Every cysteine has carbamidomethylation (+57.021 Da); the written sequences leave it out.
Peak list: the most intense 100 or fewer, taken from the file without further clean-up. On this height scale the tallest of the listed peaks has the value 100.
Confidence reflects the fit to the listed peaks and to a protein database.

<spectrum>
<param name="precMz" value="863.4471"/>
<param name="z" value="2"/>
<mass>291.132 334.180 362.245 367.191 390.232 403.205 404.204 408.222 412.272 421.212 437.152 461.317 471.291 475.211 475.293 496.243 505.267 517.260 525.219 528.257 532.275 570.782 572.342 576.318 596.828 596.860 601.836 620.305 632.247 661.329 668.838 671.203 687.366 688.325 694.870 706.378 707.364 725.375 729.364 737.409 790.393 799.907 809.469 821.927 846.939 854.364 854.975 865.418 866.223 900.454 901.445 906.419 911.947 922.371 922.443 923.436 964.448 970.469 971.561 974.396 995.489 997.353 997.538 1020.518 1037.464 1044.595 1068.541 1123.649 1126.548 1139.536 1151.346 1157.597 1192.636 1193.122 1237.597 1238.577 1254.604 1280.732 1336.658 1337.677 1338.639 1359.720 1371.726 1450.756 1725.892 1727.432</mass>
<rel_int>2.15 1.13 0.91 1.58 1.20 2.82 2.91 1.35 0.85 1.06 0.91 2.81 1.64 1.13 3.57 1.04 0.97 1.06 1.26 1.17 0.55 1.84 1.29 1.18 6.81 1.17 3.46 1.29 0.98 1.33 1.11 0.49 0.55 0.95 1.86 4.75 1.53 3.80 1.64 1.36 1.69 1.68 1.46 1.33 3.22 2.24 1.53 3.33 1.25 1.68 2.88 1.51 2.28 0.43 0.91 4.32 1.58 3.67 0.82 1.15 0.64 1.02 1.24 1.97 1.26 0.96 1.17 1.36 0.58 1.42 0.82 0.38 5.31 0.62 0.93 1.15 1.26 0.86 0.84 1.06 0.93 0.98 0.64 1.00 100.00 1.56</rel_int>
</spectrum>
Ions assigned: 362.245 = a3, 367.191 = y3, 390.232 = b3, 471.291 = b4-H2O, 496.243 = y4, 668.838 = y12²⁺, 706.378 = y6, 725.375 = y13²⁺, 790.393 = b14²⁺, 900.454 = y8, 1020.518 = b9, 1037.464 = y9, 1237.597 = y11, 1336.658 = y12, 1359.720 = b12, 1725.892 = parent
Matches:
1. YLIVVTDGHPLEGYK + a sodium ion in place of a proton (+21.982 Da) (site open) (prob. 40%)

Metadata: The sample was obtained from Homo sapiens. Peptides were produced with trypsin as the protease. The mass spectrometer was timsTOF Pro. Fragment peaks have been charge-reduced to 1+ wherever their charge could be determined.